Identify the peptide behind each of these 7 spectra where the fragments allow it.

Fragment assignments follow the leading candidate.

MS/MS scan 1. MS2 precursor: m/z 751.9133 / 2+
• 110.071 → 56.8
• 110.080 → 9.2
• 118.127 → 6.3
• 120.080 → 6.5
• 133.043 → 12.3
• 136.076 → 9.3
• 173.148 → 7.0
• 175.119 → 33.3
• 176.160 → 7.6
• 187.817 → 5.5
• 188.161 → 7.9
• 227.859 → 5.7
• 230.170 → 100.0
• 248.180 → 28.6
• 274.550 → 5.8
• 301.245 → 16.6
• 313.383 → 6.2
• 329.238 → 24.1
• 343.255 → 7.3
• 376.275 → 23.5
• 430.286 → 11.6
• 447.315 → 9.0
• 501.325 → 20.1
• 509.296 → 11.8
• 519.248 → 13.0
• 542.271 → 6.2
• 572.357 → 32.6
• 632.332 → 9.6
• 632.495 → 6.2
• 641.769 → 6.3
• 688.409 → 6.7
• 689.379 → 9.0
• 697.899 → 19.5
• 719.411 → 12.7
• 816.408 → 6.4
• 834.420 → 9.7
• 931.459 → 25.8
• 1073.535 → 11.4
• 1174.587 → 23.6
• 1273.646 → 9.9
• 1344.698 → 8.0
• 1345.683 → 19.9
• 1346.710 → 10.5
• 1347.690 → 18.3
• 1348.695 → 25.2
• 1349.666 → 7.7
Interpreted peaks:
m/z 175.12: y(1)
m/z 834.42: y(7)
m/z 931.46: y(8)
m/z 1073.54: y(10)
m/z 1174.59: y(11)
m/z 329.24: b(1)
m/z 430.29: b(2)
m/z 501.33: b(3)
m/z 572.36: b(4)
m/z 816.41: y(7)-H2O
m/z 301.25: a(1)
m/z 133.04: imm(C(cam))
m/z 230.17: cleaved tag
Peptide matches: {"(tmt)-VTAAPQ(deam)SVC(cam)ALR": "highly likely"}
Error: -0.3 ppm; Explained intensity: 45%; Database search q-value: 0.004

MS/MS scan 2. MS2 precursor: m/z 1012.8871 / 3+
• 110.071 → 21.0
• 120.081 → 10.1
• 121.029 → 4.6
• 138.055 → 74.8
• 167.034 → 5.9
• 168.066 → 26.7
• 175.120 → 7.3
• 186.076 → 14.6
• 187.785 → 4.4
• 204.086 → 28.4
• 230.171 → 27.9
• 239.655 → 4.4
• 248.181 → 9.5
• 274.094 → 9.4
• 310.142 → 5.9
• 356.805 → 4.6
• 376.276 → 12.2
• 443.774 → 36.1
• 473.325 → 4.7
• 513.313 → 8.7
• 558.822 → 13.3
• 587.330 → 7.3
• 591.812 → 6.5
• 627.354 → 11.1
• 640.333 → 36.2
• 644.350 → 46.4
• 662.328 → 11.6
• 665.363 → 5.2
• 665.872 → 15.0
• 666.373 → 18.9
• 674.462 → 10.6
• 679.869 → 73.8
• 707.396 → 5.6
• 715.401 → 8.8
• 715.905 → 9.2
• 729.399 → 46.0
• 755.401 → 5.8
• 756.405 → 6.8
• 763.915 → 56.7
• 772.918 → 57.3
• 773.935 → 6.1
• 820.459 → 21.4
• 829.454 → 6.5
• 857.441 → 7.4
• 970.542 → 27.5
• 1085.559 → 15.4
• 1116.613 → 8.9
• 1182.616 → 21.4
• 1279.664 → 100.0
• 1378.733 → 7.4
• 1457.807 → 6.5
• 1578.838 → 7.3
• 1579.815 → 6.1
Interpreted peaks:
m/z 175.12: y(1)
m/z 513.31: y(5)
m/z 627.35: y(6)
m/z 756.41: y(7)
m/z 857.44: y(8)
m/z 970.54: y(9)
m/z 1085.56: y(10)
m/z 1182.62: y(11)
m/z 591.81: y(11)++
m/z 1279.66: y(12)
m/z 640.33: y(12)++
m/z 1378.73: y(13)
m/z 1578.84: y(15)
m/z 674.46: b(2)
m/z 443.77: b(4)++
m/z 1116.61: b(6)
m/z 558.82: b(6)++
m/z 587.33: b(7)++
m/z 644.35: b(8)++
m/z 679.87: b(9)++
m/z 1457.81: b(10)
m/z 729.40: b(10)++
m/z 772.92: b(11)++
m/z 829.45: b(12)++
m/z 763.92: b(11)-H2O++
m/z 820.46: b(12)-H2O++
m/z 310.14: PPD internal
m/z 230.17: cleaved tag
Peptide matches: {"(tmt)-SK(tmt)PDTEGNAVSLVPPDLTENPAGLR picked at isotope +1": "almost certain"}
Explained intensity: 68%; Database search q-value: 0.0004

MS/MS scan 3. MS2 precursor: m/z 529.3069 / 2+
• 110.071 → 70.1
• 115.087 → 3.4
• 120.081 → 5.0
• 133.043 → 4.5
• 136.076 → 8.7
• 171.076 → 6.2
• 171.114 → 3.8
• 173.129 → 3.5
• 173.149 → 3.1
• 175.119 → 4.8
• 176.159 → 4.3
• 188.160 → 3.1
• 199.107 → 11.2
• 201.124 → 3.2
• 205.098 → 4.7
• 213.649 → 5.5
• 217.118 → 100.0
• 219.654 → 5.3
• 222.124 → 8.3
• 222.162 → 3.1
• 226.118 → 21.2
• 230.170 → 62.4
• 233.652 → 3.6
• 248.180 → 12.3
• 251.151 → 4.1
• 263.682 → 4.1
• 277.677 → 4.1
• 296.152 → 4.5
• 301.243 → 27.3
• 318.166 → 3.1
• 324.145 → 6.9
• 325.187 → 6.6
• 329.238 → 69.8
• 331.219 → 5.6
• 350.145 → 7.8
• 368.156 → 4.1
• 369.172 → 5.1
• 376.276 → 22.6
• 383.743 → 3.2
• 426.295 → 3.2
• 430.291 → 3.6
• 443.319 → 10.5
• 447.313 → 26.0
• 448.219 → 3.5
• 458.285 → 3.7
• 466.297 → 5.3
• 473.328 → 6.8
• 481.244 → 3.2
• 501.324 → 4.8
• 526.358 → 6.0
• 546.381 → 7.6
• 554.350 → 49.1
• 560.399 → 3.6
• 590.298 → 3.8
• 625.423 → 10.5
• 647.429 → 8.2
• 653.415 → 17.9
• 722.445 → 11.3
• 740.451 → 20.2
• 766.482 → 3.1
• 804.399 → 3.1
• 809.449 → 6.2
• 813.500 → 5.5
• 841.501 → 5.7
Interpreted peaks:
m/z 217.12: y(2)
m/z 318.17: y(3)
m/z 329.24: b(1)
m/z 426.30: b(2)
m/z 554.35: b(3)
m/z 653.42: b(4)
m/z 740.45: b(5)
m/z 841.50: b(6)
m/z 199.11: y(2)-H2O
m/z 722.45: b(5)-H2O
m/z 301.24: a(1)
m/z 526.36: a(3)
m/z 625.42: a(4)
m/z 813.50: a(6)
m/z 226.12: PQ internal
m/z 325.19: PQV internal
m/z 230.17: cleaved tag
Peptide matches: {"(tmt)-VPQVSTPT": "almost certain"}
Error: -2.4 ppm; Explained intensity: 56%; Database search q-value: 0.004

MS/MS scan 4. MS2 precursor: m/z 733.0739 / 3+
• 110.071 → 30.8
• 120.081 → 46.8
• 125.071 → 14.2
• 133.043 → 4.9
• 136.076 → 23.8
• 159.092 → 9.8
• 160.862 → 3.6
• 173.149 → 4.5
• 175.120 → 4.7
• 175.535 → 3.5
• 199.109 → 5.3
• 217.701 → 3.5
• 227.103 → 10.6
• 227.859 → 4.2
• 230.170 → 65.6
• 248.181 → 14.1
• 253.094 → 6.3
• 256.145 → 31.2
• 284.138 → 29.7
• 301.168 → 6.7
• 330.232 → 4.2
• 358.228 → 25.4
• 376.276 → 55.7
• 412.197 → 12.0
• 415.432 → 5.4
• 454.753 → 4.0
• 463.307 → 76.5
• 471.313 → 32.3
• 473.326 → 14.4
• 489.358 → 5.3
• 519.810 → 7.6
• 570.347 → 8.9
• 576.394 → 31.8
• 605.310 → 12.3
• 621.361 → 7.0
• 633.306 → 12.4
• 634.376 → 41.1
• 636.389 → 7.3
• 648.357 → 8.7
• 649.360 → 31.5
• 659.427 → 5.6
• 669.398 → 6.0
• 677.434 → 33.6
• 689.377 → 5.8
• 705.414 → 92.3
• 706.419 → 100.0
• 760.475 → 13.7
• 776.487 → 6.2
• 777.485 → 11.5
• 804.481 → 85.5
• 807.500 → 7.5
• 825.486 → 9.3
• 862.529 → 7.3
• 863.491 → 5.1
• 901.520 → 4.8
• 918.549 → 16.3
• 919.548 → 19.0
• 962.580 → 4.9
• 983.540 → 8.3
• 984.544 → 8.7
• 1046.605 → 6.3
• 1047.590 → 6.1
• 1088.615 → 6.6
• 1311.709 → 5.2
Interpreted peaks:
m/z 376.28: y(1)
m/z 463.31: y(2)
m/z 576.39: y(3)
m/z 677.43: y(4)
m/z 358.23: b(1)
m/z 471.31: b(2)
m/z 634.38: b(3)
m/z 705.41: b(4)
m/z 804.48: b(5)
m/z 659.43: y(4)-H2O
m/z 760.48: y(5)-CH4SO
m/z 454.75: y(6)-NH3++
m/z 918.55: y(7)-CH4SO
m/z 1046.61: y(8)-CH4SO
m/z 330.23: a(1)
m/z 776.49: a(5)
m/z 256.15: PW-CO internal
m/z 284.14: PW internal
m/z 412.20: PWQ internal
m/z 136.08: imm(Y)
m/z 159.09: imm(W)
m/z 230.17: cleaved tag
m/z 919.55: y(7)-CH4SO isotope
Peptide matches: {"(tmt)-QIYAVPWQGTM(ox)TLSK(tmt)": "more likely than not", "(tmt)-QIYAVPW(ox)QGTMTLSK(tmt)": "less likely", "(tmt)-QIYAVP(ox)WQGTMTLSK(tmt)": "less likely"}
Localization is not certain.

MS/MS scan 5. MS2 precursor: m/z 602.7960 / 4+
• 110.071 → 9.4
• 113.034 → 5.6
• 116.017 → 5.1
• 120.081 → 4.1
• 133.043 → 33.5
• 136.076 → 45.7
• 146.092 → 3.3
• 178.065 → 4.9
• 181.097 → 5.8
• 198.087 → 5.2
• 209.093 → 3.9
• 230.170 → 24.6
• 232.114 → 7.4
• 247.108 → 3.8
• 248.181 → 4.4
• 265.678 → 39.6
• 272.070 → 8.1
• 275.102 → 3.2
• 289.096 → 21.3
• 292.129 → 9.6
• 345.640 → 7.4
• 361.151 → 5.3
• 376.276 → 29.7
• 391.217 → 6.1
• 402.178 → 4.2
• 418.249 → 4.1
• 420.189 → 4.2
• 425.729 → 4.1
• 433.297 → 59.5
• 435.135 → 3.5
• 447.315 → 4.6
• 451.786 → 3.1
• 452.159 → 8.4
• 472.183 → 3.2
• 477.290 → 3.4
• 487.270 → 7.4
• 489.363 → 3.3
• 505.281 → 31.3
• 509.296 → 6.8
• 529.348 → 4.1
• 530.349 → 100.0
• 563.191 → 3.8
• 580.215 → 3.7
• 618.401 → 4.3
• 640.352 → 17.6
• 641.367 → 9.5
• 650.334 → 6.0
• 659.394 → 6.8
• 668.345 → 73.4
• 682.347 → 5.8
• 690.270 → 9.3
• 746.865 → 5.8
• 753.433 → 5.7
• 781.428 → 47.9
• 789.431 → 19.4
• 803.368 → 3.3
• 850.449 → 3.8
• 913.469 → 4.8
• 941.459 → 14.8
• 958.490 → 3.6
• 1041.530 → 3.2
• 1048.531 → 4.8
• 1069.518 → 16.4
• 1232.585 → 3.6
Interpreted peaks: nothing assigned
Peptide matches: no confident match

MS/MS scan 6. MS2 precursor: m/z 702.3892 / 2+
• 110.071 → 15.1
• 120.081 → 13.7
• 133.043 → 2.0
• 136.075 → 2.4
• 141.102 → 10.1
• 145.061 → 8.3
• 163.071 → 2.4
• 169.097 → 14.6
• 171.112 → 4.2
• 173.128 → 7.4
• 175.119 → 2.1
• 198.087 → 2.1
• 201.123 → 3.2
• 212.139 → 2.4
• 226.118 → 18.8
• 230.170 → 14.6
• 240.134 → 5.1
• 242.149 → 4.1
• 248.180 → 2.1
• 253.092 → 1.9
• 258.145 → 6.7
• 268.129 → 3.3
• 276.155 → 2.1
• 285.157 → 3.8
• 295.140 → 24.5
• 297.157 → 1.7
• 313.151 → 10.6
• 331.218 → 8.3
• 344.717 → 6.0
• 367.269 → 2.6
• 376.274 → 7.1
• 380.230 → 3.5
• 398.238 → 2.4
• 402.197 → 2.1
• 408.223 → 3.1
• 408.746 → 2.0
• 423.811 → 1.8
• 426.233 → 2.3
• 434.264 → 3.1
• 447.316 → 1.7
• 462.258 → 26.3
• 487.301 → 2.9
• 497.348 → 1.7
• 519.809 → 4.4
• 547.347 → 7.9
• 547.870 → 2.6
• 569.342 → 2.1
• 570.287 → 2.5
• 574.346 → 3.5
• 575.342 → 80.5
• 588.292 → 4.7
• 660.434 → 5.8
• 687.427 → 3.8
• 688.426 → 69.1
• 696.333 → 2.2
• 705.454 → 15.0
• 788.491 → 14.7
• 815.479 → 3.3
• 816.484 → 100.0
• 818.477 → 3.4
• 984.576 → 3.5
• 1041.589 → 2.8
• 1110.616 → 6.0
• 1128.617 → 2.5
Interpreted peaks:
m/z 163.07: y(2)
m/z 276.16: y(3)
m/z 588.29: y(7)
m/z 331.22: b(1)
m/z 462.26: b(2)
m/z 575.34: b(3)
m/z 688.43: b(4)
m/z 816.48: b(5)
m/z 984.58: b(7)
m/z 1041.59: b(8)
m/z 1128.62: b(9)
m/z 145.06: y(2)-H2O
m/z 258.15: y(3)-H2O
m/z 402.20: y(5)-H2O
m/z 570.29: y(7)-H2O
m/z 1110.62: b(9)-H2O
m/z 434.26: a(2)
m/z 547.35: a(3)
m/z 660.43: a(4)
m/z 788.49: a(5)
m/z 141.10: PA-CO internal
m/z 169.10: PA internal
m/z 171.11: LG internal
m/z 173.13: SL-CO internal
m/z 201.12: SL internal
m/z 226.12: QP internal
m/z 242.15: LQ internal
m/z 297.16: QPA internal
m/z 313.15: PAGS internal
m/z 426.23: PAGSL internal
m/z 230.17: cleaved tag
Peptide matches: {"(tmt)-TMLLQPAGSLGS": "almost certain"}
Error: -3.9 ppm; Explained intensity: 74%; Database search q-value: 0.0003

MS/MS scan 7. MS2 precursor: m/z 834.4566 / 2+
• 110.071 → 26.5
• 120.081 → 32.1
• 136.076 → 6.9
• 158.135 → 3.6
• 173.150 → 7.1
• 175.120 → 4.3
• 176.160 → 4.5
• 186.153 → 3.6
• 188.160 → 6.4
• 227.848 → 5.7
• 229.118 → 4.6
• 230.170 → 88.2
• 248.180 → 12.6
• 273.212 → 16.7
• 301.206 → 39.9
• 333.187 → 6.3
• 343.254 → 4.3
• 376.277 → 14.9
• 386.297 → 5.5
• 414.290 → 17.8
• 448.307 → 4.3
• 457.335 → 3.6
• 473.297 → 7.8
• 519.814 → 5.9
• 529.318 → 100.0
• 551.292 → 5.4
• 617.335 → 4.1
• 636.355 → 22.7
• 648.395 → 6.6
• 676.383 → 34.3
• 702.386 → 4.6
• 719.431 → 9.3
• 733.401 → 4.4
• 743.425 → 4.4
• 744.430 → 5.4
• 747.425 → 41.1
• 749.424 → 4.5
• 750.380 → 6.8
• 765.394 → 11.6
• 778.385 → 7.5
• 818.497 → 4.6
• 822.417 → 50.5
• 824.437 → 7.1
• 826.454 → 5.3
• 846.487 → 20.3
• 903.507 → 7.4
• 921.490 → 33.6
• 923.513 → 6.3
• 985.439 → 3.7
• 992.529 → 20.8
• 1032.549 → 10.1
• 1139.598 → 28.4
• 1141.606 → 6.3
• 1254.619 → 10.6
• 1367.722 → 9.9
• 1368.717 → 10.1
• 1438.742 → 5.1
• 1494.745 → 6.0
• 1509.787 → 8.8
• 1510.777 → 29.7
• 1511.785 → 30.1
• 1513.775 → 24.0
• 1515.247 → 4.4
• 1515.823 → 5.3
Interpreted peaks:
m/z 376.28: y(1)
m/z 473.30: y(2)
m/z 636.36: y(3)
m/z 765.39: y(4)
m/z 822.42: y(5)
m/z 921.49: y(6)
m/z 992.53: y(7)
m/z 1139.60: y(8)
m/z 1254.62: y(9)
m/z 1367.72: y(10)
m/z 301.21: b(1)
m/z 414.29: b(2)
m/z 529.32: b(3)
m/z 676.38: b(4)
m/z 747.43: b(5)
m/z 846.49: b(6)
m/z 903.51: b(7)
m/z 1032.55: b(8)
m/z 273.21: a(1)
m/z 386.30: a(2)
m/z 648.40: a(4)
m/z 719.43: a(5)
m/z 818.50: a(6)
m/z 229.12: LD internal
m/z 120.08: imm(F)
m/z 136.08: imm(Y)
m/z 230.17: cleaved tag
m/z 1368.72: y(10) isotope
Peptide matches: {"(tmt)-ALDFAVGEYN(-nh3)K(tmt)": "more likely than not"}

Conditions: The sample originates from Homo sapiens. Sample details: material: vitreous humor. Proteins were digested with trypsin. Precursors were fragmented using HCD; instrument: Orbitrap Exploris 480.